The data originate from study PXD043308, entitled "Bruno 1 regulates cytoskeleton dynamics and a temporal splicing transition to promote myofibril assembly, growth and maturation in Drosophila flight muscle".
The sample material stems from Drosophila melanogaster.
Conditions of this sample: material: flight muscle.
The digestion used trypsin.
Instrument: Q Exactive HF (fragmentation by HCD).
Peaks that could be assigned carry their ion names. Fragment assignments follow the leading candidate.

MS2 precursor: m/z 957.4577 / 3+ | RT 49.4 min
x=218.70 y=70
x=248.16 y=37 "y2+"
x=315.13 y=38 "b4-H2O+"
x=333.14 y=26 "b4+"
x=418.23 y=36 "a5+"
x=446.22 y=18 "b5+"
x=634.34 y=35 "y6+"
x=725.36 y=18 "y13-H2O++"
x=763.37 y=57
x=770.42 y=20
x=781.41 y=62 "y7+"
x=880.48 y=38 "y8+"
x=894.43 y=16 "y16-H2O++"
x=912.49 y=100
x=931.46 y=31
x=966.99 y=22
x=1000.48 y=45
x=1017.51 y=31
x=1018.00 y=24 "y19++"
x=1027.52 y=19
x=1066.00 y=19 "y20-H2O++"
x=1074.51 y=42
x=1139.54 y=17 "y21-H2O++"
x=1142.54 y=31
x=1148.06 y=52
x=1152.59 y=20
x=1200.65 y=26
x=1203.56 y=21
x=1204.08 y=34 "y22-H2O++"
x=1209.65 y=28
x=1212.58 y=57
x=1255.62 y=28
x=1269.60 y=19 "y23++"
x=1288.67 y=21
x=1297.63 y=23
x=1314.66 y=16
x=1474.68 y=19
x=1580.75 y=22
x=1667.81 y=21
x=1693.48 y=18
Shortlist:
1) TSSGIEFNTAGHSNQESGK(+58.01)VFGSLETK: 0.35
Neutral mass: 2869.351 Da